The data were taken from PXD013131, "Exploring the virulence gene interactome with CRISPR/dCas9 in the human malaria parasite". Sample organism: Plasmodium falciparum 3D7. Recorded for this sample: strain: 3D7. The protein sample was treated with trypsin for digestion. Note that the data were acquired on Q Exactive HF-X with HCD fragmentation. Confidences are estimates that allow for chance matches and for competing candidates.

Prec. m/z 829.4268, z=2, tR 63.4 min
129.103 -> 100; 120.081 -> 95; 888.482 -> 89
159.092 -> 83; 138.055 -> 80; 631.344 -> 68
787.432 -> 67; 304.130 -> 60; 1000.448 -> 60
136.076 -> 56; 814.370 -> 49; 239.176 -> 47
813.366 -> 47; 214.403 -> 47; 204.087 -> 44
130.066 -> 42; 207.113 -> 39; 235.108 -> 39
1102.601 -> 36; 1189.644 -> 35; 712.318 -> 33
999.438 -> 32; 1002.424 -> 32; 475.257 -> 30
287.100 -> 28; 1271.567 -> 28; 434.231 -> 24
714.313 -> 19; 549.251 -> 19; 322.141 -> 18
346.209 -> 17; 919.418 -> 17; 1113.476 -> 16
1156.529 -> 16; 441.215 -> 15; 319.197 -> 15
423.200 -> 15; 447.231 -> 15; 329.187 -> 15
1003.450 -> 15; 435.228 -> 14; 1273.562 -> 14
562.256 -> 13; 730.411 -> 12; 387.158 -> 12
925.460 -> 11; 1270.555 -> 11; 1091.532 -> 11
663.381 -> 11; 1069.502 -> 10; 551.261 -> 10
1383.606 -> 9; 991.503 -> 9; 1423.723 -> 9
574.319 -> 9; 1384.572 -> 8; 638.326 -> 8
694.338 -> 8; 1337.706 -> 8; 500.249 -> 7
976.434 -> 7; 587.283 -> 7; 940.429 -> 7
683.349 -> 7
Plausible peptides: {"FSSFSTLTGVGVEQAK": 0.99}
PTMs: none | Precursor mass error: +1.9 ppm | Share of listed intensity explained: 40% | Backbone bonds with an ion: 11 of 15 | Organism: Plasmodium falciparum | Precursor neutral mass: 1656.839 Da
Fragment ions: y3 = 346.209 | y4 = 475.257 | y5 = 574.319 | y6 = 631.344 | y7 = 730.411 | y8 = 787.432 | y9 = 888.482 | y11 = 1102.601 | y12 = 1189.644 | b2 = 235.108 | b3 = 322.141 | y1-H2O = 129.103 | y3-NH3 = 329.187 | b3-H2O = 304.130 | a2 = 207.113 | Imm-F = 120.081